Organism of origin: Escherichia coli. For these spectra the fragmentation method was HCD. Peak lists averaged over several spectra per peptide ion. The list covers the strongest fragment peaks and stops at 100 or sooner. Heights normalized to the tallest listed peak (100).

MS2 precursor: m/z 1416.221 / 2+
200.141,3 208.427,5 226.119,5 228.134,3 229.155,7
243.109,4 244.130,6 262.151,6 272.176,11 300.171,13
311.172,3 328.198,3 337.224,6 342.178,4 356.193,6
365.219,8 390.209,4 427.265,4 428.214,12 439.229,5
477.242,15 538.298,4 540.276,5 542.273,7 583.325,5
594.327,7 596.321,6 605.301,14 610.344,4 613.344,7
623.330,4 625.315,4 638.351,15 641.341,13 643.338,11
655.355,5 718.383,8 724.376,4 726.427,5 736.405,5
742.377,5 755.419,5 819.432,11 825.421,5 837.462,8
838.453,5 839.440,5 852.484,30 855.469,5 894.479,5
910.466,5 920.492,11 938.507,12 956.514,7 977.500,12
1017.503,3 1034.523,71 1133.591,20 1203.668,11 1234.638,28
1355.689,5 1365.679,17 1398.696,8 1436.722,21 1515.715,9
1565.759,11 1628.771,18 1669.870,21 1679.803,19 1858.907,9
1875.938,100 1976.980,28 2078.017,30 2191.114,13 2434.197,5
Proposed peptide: WLVGGGALTTPVNEAMTVGGTTLQSQSR
ID confidence: confident
Molecular formula: C121H199N35O41S
Calculated mass: 2830.4283 Da
Intensity explained: 63%
Backbone bonds with an ion: 19 of 27
Protein's organism: Escherichia coli
Labelled peaks:
- y18, 1875.938
- y10, 1034.523
- y20, 2078.017
- y12, 1234.638
- y19, 1976.980
- y14, 1436.722
- y11, 1133.591
- y16, 1679.803
- y13, 1365.679
- y4, 477.242
- y5, 605.301
- b7, 641.341
- y21, 2191.114
- b2, 300.171
- y9, 977.500
- b10-H2O, 938.507
- a2, 272.176
- y15, 1565.759
- y7, 819.432
- y18-NH3, 1858.907
- b9-H2O, 837.462
- y6, 718.383
- a7, 613.344
- b10, 956.514
- y2, 262.151
- b9, 855.469
- b9-H2O iso1, 838.453
- internal GGGA, 243.109
- y3, 390.209
- b7-H2O, 623.330
- y10-NH3, 1017.503
- internal PVN, 311.172